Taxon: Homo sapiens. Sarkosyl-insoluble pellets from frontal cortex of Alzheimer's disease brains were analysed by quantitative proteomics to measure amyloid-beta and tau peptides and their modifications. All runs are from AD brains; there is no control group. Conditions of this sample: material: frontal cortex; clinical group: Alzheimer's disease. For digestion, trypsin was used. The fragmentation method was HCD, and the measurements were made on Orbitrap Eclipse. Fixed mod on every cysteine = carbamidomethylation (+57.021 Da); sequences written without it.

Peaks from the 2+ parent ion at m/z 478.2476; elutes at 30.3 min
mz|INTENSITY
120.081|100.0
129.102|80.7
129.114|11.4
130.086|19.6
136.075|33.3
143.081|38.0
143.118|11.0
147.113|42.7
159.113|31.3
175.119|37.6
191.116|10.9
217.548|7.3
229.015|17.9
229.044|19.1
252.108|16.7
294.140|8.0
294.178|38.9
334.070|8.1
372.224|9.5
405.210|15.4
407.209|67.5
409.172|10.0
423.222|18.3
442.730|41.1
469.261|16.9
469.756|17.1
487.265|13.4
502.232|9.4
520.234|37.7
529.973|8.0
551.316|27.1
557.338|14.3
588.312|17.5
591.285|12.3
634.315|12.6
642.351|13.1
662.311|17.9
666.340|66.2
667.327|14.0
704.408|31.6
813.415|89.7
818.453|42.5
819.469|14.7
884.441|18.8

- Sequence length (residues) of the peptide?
  Peptide length = 8 residues.

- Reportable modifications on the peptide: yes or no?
  The answer is no.

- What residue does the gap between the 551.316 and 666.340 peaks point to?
  Gap: 115.024 | Match: aspartate (D) | Residue mass: 115.027

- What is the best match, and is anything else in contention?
  1. AAFDKEFK (99%)

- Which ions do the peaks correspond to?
  F immonium at 120.081 | y1-H2O at 129.102 | y1-NH3 at 130.086 | b2 at 143.081 | y1 at 147.113 | y2 at 294.178 | y3-H2O at 405.210 | y6++ at 407.209 | y3 at 423.222 | y7++ at 442.730 | internal FDKE at 520.234 | y4 at 551.316 | a6 at 634.315 | b6 at 662.311 | y5 at 666.340 | y6 at 813.415 | y7 at 884.441

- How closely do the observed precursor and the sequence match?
  m/z (calc) = 478.2478; error = -0.5 ppm.

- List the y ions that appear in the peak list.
  y1, y2, y3, y4, y5, y6 and y7.

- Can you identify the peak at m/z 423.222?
  The signal at m/z 423.222 is annotated y3: the last 3 residues (EFK), charge 1+.